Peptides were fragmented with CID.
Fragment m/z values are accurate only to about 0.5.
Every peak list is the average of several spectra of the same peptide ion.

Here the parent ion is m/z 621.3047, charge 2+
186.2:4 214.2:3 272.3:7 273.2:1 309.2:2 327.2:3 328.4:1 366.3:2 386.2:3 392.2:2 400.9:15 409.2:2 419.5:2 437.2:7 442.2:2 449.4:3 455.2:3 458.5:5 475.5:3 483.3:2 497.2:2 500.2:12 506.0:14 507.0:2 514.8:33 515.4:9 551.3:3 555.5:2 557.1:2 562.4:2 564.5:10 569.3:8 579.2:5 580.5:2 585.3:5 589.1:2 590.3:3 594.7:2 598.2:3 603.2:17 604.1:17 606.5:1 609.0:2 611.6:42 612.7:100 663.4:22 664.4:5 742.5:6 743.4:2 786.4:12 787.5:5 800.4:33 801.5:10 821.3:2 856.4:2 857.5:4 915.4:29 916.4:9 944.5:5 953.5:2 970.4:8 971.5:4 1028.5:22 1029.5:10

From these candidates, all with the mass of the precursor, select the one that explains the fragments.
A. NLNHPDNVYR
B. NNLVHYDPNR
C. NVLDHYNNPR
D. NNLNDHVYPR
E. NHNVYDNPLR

Result: C, NVLDHYNNPR.

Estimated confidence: near certain
Labelled peaks:
186.2	a2
214.2	b2
272.3	y2
327.2	b3
386.2	y3
400.9	y6^2+
500.2	y4
506.0	y8-H2O^2+
514.8	y8^2+
551.3	a5
562.4	b5-NH3
564.5	y9^2+
579.2	b5
612.7	prec-H2O^2+
663.4	y5
664.4	y5 iso1
742.5	b6
743.4	b6 iso1
800.4	y6
801.5	y6 iso1
856.4	b7
915.4	y7
916.4	y7 iso1
953.5	b8-NH3
970.4	b8
971.5	b8 iso1
1028.5	y8
1029.5	y8 iso1